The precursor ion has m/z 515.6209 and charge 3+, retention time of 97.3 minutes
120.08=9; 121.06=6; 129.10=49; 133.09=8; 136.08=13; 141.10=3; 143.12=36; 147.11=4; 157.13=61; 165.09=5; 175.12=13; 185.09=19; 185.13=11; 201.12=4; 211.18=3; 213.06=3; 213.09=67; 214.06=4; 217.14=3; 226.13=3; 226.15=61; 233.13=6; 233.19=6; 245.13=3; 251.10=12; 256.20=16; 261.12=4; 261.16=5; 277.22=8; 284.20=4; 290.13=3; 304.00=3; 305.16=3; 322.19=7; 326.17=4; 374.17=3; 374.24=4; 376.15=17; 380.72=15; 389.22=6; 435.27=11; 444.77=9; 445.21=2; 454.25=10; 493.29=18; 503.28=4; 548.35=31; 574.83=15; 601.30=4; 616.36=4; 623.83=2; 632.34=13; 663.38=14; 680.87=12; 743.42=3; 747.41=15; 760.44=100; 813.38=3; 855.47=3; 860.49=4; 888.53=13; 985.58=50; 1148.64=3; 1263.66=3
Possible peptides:
* AIPDYPKPDIIFR (prob. 99%)
Modifications: none; Error: +0.7 ppm; Matched intensity: 73%; Bond coverage: 11 of 12; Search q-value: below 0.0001; Organism: Helicobacter cinaedi; Observed mass: 1543.841 Da; Order not shown by the fragments: A1-I2
Ions assigned:
ion	m/z
immonium F	120.08
immonium Y	136.08
a2	157.13
y1	175.12
int(PD-CO)	185.09
b2	185.13
int(PD)	213.09
int(PK)	226.15
int(YP-CO)	233.13
int(YP)	261.12
y2-NH3	305.16
y2	322.19
int(IPD)	326.17
int(PDY)	376.15
y6++	380.72
int(YPK)	389.22
y3	435.27
y7++	444.77
y11+++	454.25
y8++	493.29
y4	548.35
y9++	574.83
int(PDYPK)	601.30
y10-NH3++	623.83
y10++	632.34
y5	663.38
y11++	680.87
y6-NH3	743.42
y6	760.44
y7	888.53
y8	985.58
y9	1148.64
y10	1263.66

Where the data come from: Organism: Helicobacter cinaedi CCUG 18818 = ATCC BAA-847. Sample conditions: strain: ATCC BAA-847. The peptides result from digestion with trypsin. Instrument used: Q Exactive HF.